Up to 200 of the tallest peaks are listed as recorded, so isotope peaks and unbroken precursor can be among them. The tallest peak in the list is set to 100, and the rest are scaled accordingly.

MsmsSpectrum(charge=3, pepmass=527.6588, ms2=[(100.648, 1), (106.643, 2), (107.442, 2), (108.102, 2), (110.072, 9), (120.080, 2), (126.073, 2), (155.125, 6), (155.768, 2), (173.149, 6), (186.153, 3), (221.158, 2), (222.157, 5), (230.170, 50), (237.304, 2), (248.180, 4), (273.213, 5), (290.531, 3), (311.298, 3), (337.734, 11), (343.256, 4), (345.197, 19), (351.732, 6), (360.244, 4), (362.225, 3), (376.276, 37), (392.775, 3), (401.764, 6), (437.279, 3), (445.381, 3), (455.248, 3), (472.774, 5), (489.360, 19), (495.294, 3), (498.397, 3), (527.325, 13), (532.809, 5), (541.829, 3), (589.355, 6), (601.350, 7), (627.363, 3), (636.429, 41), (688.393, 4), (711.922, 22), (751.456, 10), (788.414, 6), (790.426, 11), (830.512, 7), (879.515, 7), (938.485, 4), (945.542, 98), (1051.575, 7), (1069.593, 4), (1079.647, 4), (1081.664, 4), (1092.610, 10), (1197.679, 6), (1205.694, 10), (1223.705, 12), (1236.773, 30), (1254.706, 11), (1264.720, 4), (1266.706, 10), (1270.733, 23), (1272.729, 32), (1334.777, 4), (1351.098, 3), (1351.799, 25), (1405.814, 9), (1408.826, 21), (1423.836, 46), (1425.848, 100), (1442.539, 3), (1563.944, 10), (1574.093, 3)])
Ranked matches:
1. [+229.1629]-DK[+229.1629]QDFLK[+229.1629] [very high, 99%]
Theoretical neutral mass: 1579.9542 Da
Precursor error: +0.2 ppm
Organism: Canis lupus
Observed mass: 1579.955 Da
Matched peaks:
* 376.276 = y1
* 489.360 = y2
* 636.429 = y3
* 751.456 = y4
* 879.515 = y5
* 1236.773 = y6
* 345.197 = b1
* 351.732 = b2++
* 830.512 = b3
* 945.542 = b4
* 1092.610 = b5
* 1205.694 = b6
* 601.350 = int K[+229.1629]QD
* 120.080 = F immonium
* 230.170 = intact tag

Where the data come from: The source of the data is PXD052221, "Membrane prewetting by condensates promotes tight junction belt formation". Derived from Canis lupus familiaris. Recorded for this sample: strain: MDCK-II. Proteins were subjected to digestion with trypsin. Acquired on Orbitrap Fusion Lumos.